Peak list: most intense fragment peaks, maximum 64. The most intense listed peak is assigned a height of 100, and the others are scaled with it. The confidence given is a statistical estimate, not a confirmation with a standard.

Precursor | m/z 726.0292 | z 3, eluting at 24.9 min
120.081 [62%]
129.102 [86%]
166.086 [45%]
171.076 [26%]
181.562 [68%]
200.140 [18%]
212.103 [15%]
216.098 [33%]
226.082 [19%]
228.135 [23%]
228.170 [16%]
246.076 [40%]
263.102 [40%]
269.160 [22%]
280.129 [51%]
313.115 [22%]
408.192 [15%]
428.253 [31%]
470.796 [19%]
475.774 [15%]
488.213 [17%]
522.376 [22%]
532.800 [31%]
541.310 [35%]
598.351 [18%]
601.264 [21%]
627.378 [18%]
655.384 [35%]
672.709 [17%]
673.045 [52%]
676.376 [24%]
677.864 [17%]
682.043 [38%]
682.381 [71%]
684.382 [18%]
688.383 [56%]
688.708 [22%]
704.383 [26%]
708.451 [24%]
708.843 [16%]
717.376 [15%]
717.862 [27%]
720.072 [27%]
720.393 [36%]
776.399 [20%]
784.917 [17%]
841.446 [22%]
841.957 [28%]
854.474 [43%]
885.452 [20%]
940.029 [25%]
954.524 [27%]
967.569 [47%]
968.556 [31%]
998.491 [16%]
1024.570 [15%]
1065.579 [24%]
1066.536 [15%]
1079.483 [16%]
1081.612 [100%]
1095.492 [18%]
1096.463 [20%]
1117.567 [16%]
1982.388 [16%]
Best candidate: KVAKNAQNINPSSSQNSQNF (0.90)
Mass error: -0.5 ppm; Share of listed intensity explained: 30%; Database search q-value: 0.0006; Protein match: Glutamate receptor 2 (GRIA2, P42262); Location: 847-866; Protein's organism: Homo sapiens; Observed mass: 2175.066 Da; Specificity: one end was not made by the enzyme; Order not shown by the fragments: K1-V2, A3-N8, P11-S14, Q15-N16
Annotation:
F immonium 120.081
y1 166.086
b2 228.170
y2-NH3 263.102
y2 280.129
y3 408.192
b9-NH3^2 475.774
b10-NH3^2 532.800
b10^2 541.310
b14^2 720.393
b16^2 841.446
b8 854.474
b9 967.569
b10 1081.612

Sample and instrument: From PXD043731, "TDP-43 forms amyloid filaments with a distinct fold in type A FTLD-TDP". Derived from Homo sapiens. Proteolysis: chymotrypsin. MS2 spectra: HCD, acquired on Orbitrap Eclipse.